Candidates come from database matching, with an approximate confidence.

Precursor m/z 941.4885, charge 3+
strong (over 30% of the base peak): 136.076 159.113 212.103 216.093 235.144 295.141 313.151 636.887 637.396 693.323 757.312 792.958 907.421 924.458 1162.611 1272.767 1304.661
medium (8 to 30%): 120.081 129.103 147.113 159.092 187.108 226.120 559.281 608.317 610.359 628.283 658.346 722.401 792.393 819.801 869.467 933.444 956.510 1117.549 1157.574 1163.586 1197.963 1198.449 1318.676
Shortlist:
1. SVPNTPLRPNQQSVFNSSFSELFVK - strong
Precursor mass error: +1.3 ppm
Matched intensity: 34%
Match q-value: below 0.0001
Source protein: Thyroid hormone receptor interactor 11 (Trip11, B2RY51)
Location: 1839-1863
Precursor neutral mass: 2821.444 Da
Order taken from the database: S1-V2, P3-T5, P6-V14, N16-S17, S20-V24
Interpreted peaks: 120.081 [Imm-F], 129.103 [y1-18], 147.113 [y1], 159.113 [a2], 187.108 [b2], 295.141 [int(PNT-18)], 313.151 [int(PNT)], 658.346 [b12-17^2], 722.401 [y6], 869.467 [y7], 956.510 [y8], 1157.574 [y10], 1162.611 [y20^2], 1304.661 [y11], 1318.676 [y23^2]

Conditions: Sample organism: Mus musculus. Experimental condition: genotype: wild type; health: healthy. Digestion: trypsin. Setup: Q Exactive HF-X, HCD.